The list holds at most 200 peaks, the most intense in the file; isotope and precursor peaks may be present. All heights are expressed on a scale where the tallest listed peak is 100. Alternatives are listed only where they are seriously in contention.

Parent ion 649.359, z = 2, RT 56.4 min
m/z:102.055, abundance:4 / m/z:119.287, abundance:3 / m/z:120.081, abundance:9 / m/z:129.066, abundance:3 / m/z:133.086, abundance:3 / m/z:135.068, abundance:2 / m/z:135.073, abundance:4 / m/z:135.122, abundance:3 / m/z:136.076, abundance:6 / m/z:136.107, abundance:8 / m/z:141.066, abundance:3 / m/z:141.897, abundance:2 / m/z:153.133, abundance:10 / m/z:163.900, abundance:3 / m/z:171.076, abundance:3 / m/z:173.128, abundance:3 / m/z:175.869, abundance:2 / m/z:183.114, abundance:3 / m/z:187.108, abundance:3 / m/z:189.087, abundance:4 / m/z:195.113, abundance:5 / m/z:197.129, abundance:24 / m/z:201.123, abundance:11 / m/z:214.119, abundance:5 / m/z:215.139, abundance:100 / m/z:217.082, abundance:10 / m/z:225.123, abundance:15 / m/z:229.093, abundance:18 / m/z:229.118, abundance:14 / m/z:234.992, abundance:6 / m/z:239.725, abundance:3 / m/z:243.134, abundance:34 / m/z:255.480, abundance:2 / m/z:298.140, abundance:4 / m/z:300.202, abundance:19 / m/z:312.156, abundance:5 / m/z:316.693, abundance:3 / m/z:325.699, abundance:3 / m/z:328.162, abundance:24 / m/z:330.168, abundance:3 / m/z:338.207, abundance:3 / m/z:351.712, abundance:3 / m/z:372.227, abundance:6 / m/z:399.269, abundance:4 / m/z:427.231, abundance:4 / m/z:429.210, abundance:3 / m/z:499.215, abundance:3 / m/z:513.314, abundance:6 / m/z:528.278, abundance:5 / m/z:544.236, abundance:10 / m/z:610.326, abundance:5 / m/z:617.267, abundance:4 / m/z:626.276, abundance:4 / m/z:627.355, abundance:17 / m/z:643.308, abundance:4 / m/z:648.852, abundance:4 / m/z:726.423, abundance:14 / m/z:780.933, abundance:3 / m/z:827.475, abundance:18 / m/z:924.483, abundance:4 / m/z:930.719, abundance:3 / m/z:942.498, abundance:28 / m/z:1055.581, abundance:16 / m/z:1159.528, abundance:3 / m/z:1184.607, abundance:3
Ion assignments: 102.055 is a1, 120.081 is immonium F, 135.122 is y1-H2O, 136.107 is y1-NH3, 153.133 is y1, 173.128 is internal-TV-CO, 183.114 is internal-TV-H2O, 189.087 is internal-DT-CO, 201.123 is internal-TV, 214.119 is internal-VN, 215.139 is a2, 217.082 is internal-DT, 225.123 is b2-H2O, 229.093 is internal-NN, 229.118 is internal-LD, 243.134 is b2, 300.202 is y2, 312.156 is internal-LDT-H2O, 328.162 is internal-VNN, 330.168 is internal-LDT, 338.207 is b3-H2O, 399.269 is y3, 427.231 is internal-VNNV, 429.210 is internal-TVNN, 513.314 is y4, 610.326 is y5-NH3, 627.355 is y5, 726.423 is y6, 827.475 is y7, 924.483 is y8-H2O, 942.498 is y8, 1055.581 is y9
Interpretation: ELLDTVNNVFK(+6.02)
Confidence: 99%
Modifications: a heavy SILAC label on K11 | Theoretical neutral mass: 1296.7021 Da | Matched intensity: 75% | Bond coverage: 9 of 10 | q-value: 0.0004 | Protein: Programmed cell death protein 10 (Pdcd10, Q8VE70) | Order not fixed by the main ion series: E1-L2

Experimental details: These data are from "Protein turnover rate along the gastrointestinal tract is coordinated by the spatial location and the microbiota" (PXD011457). The material is from Mus musculus. Recorded for this sample: treatment: germ-free. Peptides were generated by digestion with trypsin. The fragmentation method was HCD.